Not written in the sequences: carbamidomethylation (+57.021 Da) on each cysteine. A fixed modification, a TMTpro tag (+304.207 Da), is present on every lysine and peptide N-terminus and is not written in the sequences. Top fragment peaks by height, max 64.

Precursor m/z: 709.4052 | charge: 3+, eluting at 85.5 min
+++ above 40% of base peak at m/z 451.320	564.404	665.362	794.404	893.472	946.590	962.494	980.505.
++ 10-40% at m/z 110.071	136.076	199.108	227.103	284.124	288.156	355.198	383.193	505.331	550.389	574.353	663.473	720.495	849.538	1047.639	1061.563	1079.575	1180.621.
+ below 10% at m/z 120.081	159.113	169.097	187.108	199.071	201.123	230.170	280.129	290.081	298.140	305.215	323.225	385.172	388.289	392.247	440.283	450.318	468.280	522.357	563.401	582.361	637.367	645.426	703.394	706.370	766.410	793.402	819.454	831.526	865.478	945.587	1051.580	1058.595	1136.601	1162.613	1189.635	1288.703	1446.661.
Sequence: SLCEVSVTPEGVIK (firm, 99%)
PTMs: only the fixed ones | Formula: C81[13C]14H162N18[15N]4O29S | Calculated monoisotopic mass: 2125.1950 Da | Explained intensity: 83% | Cleavages seen: 13 of 13 | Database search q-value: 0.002 | Precursor neutral mass: 2125.194 Da | Order not fixed by the main ion series: none
Matched peaks: {"b4": 794.40, "y6": 946.59, "y1": 451.32, "b6-H2O": 962.49, "y2": 564.40, "b6": 980.51, "b5": 893.47, "b3": 665.36, "y4": 720.50, "b8": 1180.62, "b2": 505.33, "b7-H2O": 1061.56, "int(PEG)": 284.12, "y7": 1047.64, "int(PE)": 227.10, "y5": 849.54, "y3": 663.47, "int(TP)": 199.11, "int(PEGV)": 383.19, "b7": 1079.58, "int(SVT)": 288.16, "a5": 865.48, "a4": 766.41, "b1": 392.25, "intact tag": 305.22, "int(VT)": 201.12, "b8-H2O": 1162.61, "int(VS-CO)": 159.11, "int(VS)": 187.11, "int(CE)": 290.08, "a7": 1051.58, "int(VS-H2O)": 169.10, "y5-H2O": 831.53, "int(TPEG)": 385.17, "a3": 637.37}

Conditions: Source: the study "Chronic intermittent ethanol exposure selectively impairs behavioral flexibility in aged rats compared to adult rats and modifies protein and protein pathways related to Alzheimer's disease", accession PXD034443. Source organism: Rattus norvegicus. Hippocampus homogenized in 8 M urea/HEPES by sonication, reduced with TCEP, alkylated with iodoacetamide, trypsin digested; TMTpro labelled, fractionated, phosphopeptides enriched for phospho runs; analysed on Q Exactive HF. Experimental condition: material: hippocampus; time: young adult (8 weeks old at start); tmt mix: ethanol gavage and water gavage rats; fraction: 2. The sample was digested using trypsin. Instrument | Q Exactive HF.